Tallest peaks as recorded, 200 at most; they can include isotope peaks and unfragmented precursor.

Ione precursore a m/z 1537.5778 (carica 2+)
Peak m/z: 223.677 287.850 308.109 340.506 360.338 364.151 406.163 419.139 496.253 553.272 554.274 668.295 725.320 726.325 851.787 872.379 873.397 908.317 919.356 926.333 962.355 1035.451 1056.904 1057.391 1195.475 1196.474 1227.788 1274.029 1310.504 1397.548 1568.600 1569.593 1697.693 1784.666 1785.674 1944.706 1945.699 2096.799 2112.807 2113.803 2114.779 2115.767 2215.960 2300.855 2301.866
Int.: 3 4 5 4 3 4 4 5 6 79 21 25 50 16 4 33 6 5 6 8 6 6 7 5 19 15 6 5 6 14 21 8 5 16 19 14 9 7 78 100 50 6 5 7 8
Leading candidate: YSSEFC(cam)STPAC(cam)SEGNSDC(cam)YFGN(deam)GSAYR
Confidence: very high
Chemical formula: C127H176N34O50S3 | Theoretical neutral mass: 3073.1437 Da | Precursor mass error: -0.9 ppm | Intensity explained: 80% | Protein match: Tissue-type plasminogen activator (PLAT, P00750) | Protein positions: 198-224
Fragment annotation: 364.15 (SEF internal) | 496.25 (y(4)) | 553.27 (y(5)) | 554.27 (y(5)+i) | 668.30 (y(6)) | 725.32 (y(7)) | 726.33 (y(7)+i) | 872.38 (y(8)) | 962.36 (b(8)) | 1035.45 (y(9)) | 1056.90 (y(19)^2) | 1195.48 (y(10)) | 1196.47 (y(10)+i) | 1310.50 (y(11)) | 1397.55 (y(12)) | 1568.60 (y(14)) | 1569.59 (y(14)+i) | 1784.67 (y(16)) | 1785.67 (y(16)+i) | 1944.71 (y(17)) | 1945.70 (y(17)+i) | 2112.81 (y(19)) | 2113.80 (y(19)+i) | 2300.86 (y(21)) | 2301.87 (y(21)+i)

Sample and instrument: The biological source of the sample is Homo sapiens. Exosomes secreted by four epithelial ovarian cancer cell lines (OVCAR3, OVCAR433, OVCAR5, SKOV3) were profiled by shotgun proteomics to achieve deep coverage. The exosome proteomes were compared with public exosome data and the NCI 60 cell line proteome; each cell line was sampled at different passages with duplicate injections. Conditions of this sample: strain: OVCAR433; material: exosomes from cell culture; health: epithelial ovarian cancer; method: Q Exactive LC-MS/MS. Proteolysis was carried out with trypsin. Dissociation method: HCD.